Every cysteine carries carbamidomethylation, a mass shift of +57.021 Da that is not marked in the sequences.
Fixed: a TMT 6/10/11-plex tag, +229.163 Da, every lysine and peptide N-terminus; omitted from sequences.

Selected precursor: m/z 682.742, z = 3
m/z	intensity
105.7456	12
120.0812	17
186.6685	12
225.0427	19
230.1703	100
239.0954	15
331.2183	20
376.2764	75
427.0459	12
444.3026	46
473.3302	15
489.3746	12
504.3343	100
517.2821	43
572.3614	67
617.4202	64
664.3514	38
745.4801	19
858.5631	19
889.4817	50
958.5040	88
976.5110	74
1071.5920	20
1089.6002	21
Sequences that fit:
  TLQTTDSIVLQIQK [99%]
Modifications: only the fixed ones
Formula: C85[13C]8H162N20[15N]2O28
Theoretical neutral mass: 2045.2138 Da
Bond coverage: 11 of 13
From protein: Apolipoprotein M (apom, A0A8M1NXE0)
Protein positions: 62-75
Taxon: Danio rerio
Observed mass: 2045.204 Da
Order taken from the database: T4-D6
What each peak is: tag ion at 230.1703 | b1 at 331.2183 | y1 at 376.2764 | b2 at 444.3026 | y2 at 504.3343 | b3 at 572.3614 | y3 at 617.4202 | y4 at 745.4801 | y5 at 858.5631 | b6 at 889.4817 | b7-H2O at 958.5040 | b7 at 976.5110 | b8-H2O at 1071.5920 | b8 at 1089.6002

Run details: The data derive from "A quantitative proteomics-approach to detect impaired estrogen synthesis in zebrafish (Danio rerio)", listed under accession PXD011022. The specimen is from Danio rerio. Experimental condition: material: testis; time: 21 days exposure. For digestion, trypsin was used. MS instrument: Q Exactive.